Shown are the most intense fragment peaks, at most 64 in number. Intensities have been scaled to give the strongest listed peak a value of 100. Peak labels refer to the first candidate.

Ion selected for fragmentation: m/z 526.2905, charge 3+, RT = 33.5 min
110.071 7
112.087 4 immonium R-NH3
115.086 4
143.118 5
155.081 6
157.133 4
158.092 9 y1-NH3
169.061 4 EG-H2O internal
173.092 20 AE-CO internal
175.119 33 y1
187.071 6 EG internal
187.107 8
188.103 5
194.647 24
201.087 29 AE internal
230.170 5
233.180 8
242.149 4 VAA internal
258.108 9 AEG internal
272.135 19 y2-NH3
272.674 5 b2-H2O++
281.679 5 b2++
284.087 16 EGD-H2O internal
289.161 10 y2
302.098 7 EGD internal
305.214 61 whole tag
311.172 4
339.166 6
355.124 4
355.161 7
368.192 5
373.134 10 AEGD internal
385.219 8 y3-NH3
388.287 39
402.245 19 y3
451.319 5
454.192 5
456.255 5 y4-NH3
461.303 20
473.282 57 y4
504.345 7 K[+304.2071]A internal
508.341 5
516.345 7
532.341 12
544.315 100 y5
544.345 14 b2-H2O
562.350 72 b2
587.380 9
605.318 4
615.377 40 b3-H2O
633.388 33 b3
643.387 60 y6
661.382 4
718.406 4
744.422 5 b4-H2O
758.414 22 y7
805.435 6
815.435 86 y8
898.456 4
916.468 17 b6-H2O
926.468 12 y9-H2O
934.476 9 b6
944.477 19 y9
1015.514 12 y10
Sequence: EK[+304.2071]AEGDVAALNR
Confidence: 99%
Other possibilities: n/a
Formula: C60[13C]7H114N18[15N]2O23; Mass error: -2.8 ppm; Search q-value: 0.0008; Protein's organism: Homo sapiens; Precursor neutral mass: 1575.850 Da; Residues whose order the peaks leave open: E1-K2

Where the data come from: organism=Homo sapiens. Enzyme: trypsin. Fragmentation was carried out by HCD, with Orbitrap Exploris 480 as the instrument.